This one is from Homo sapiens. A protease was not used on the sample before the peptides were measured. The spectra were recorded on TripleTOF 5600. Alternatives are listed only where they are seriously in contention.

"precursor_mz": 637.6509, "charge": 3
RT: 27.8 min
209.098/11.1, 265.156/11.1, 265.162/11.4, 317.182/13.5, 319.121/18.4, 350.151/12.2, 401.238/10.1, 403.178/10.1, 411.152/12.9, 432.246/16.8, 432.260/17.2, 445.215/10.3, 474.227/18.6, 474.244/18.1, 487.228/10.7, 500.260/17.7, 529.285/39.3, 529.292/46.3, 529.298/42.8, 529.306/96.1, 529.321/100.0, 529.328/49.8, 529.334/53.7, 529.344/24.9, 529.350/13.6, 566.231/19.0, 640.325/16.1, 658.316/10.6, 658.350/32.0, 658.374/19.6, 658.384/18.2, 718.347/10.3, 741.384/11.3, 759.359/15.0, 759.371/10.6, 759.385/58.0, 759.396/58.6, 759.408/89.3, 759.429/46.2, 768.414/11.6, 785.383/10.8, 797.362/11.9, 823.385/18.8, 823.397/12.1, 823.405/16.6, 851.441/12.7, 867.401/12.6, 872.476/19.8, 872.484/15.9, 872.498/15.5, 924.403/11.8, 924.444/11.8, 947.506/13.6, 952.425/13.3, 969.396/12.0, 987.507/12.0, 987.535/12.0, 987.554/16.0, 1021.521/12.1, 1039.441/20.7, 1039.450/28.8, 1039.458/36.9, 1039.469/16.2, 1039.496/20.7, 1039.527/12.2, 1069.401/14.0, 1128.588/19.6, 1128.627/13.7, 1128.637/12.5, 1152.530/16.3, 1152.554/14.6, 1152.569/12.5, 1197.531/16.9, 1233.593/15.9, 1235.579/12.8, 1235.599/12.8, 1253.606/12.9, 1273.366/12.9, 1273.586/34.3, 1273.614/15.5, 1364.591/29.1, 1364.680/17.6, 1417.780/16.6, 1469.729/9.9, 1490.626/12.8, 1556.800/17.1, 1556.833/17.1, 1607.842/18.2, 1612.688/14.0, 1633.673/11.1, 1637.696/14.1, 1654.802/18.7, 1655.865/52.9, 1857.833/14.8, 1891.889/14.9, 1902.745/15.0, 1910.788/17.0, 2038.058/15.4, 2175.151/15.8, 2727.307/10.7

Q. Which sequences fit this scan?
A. DKMVYWTDITEPSIGR
Match probability: 99%
Other candidates: none close

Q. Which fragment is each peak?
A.
- y5++, 265.16
- y4, 432.26
- b4, 474.24
- y5, 529.31
- y6, 658.35
- y7-H2O, 741.38
- y7, 759.40
- b6, 823.39
- y8, 872.48
- b7, 924.44
- y9, 987.51
- b8, 1039.46
- b9, 1152.53
- b10-H2O, 1235.58
- b10, 1253.61

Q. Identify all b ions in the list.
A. b4, b6, b7, b8, b9 and b10.

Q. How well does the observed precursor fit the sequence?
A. We calculate m/z 637.6487, so the error is +3.4 ppm.

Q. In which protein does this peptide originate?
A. Nidogen-1 (NID1, P14543), residues 989 to 1004.

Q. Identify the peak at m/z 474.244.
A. The ion at m/z 474.244 is b4, corresponding to the first 4 residues (DKMV), charge 1+.